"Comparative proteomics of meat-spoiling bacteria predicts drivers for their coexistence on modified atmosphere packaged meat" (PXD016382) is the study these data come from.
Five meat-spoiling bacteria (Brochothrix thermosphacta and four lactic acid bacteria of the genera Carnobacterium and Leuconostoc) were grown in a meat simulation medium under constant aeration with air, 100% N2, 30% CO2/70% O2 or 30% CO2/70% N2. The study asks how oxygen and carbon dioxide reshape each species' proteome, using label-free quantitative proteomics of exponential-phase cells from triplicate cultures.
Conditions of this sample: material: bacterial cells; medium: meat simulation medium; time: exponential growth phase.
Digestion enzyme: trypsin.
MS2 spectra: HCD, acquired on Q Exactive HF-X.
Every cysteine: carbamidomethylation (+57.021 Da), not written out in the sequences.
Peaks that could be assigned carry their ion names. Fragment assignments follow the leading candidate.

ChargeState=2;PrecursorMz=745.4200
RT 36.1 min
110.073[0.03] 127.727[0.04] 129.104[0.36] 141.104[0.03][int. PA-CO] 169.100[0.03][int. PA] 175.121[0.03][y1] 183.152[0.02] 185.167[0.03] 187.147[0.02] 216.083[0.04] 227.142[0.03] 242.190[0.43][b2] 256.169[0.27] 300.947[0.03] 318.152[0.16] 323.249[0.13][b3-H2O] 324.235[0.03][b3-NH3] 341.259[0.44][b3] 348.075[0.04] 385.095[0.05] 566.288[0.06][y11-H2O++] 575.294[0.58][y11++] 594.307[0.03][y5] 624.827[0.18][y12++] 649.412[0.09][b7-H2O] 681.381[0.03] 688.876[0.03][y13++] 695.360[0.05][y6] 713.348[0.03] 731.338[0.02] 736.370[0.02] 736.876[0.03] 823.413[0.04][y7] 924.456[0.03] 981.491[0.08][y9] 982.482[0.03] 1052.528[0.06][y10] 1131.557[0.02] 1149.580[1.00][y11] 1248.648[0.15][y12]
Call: LKVPAGTQTGTNFR (confidence 99%)
Mods: none
Formula: C65H108N20O20
Calculated monoisotopic mass: 1488.8049 Da
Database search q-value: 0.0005
Measured neutral mass: 1488.825 Da